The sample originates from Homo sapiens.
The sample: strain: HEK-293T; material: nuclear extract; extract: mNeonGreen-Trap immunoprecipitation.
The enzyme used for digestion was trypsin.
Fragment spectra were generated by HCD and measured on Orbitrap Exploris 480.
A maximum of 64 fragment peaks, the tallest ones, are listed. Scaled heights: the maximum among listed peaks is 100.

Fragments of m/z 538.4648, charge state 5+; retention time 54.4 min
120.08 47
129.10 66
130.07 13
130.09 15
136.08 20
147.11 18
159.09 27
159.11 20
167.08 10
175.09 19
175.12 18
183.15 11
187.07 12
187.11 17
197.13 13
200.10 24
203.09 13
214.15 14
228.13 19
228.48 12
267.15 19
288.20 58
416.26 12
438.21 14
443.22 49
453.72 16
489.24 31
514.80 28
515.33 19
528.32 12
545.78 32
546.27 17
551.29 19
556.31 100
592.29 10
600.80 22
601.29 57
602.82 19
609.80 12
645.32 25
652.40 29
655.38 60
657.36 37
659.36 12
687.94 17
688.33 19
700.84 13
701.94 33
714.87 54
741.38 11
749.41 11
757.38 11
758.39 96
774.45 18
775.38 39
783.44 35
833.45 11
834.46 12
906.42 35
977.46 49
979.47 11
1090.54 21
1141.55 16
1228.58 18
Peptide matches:
#1 KENALVQMADGNQAQLAMSHLN[Ammonia-loss]GHK: moderate
Observed mass: 2687.288 Da
Fragment ions: {"556.31": "b5", "129.10": "y1-H2O", "655.38": "b6", "601.29": "y11-NH3²⁺", "443.22": "b4", "977.46": "y9", "775.38": "y7", "906.42": "y8", "783.44": "b7", "545.78": "y10²⁺", "489.24": "y9²⁺", "645.32": "y12²⁺", "200.10": "internal QA", "600.80": "y11-H2O²⁺", "1090.54": "y10", "551.29": "y5", "267.15": "y2-NH3", "228.13": "internal VQ", "175.09": "internal MA-CO", "147.11": "y1", "453.72": "y8²⁺", "130.09": "y1-NH3", "438.21": "y4", "203.09": "internal MA", "700.84": "y13-NH3²⁺", "609.80": "y11²⁺", "187.07": "internal AD", "757.38": "y7-H2O"}